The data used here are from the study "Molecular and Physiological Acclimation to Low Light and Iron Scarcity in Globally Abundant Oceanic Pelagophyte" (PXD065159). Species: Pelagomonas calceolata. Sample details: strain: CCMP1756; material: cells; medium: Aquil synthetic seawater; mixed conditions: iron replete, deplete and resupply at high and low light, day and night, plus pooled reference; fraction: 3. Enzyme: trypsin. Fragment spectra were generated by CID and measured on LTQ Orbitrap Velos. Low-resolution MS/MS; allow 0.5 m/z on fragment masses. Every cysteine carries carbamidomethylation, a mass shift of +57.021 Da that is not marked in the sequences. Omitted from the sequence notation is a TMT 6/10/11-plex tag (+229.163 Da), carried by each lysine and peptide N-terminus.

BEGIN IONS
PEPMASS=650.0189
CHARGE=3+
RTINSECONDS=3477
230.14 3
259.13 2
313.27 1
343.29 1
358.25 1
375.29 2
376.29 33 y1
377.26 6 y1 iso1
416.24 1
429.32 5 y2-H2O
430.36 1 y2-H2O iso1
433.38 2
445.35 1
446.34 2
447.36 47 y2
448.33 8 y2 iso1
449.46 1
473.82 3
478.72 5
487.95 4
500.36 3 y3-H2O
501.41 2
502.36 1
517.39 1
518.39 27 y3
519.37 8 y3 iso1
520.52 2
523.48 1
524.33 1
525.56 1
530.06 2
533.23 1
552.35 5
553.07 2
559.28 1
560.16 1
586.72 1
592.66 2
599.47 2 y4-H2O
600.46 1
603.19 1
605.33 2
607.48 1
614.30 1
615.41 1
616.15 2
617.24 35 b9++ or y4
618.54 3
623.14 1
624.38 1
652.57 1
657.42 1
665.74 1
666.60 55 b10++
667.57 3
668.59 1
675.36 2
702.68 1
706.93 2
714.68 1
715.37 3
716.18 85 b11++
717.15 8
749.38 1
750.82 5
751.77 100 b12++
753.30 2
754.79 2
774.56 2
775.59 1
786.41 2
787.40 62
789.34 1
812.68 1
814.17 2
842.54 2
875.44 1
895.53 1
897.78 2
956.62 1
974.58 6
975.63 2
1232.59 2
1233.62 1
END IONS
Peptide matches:
- QDPAM[Oxidation]SVEEVVAAK: 99%
Monoisotopic mass: 1947.0389 Da; Intensity explained: 68%; Cleavages seen: 4 of 13; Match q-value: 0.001; Protein's organism: Pelagomonas calceolata; Measured neutral mass: 1947.035 Da; Order not shown by the fragments: Q1-V10